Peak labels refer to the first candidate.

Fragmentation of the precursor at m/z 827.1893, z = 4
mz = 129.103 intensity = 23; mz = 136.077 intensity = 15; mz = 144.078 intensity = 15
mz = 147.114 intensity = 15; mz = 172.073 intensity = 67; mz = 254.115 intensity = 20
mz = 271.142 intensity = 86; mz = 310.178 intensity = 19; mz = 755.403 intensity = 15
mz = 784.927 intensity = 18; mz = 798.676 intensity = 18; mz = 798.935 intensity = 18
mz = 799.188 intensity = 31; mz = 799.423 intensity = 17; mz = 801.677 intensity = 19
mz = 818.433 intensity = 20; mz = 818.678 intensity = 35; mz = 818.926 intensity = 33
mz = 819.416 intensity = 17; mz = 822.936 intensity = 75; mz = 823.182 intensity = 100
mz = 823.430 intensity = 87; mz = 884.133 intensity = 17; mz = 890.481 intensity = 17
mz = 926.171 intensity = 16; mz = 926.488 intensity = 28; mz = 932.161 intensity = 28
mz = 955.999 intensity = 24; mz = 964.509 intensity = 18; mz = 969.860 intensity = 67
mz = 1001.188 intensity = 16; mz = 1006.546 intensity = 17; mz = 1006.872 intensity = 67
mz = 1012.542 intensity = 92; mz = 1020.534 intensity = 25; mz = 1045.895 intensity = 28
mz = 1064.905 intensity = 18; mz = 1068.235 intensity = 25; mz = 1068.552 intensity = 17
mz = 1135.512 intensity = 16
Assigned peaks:
147.114,y1
310.178,y2
890.481,y15++
955.999,y16++
1020.534,y17++
932.161,y23+++
969.860,y24+++
1012.542,y25+++
798.676,y27++++
172.073,b2
271.142,b3
129.103,y1-H2O
254.115,b3-NH3
1006.546,b9-H2O
819.416,b14-H2O++
144.078,a2
822.936,parent-NH3++++
136.077,immonium Y
823.182,parent-NH3++++ iso1
823.430,parent-NH3++++ iso2
Possible identities:
#1 NGVQLQQQKNKEMEQLRLSLAEELSTYK, 0.90
PTMs: none
Chemical formula: C141H237N41O48S
Monoisotopic mass: 3304.7085 Da
Neutral mass: 3304.728 Da

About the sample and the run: In terms of species, the sample is from Homo sapiens. Protein cleavage by trypsin. Peptide fragmentation: HCD.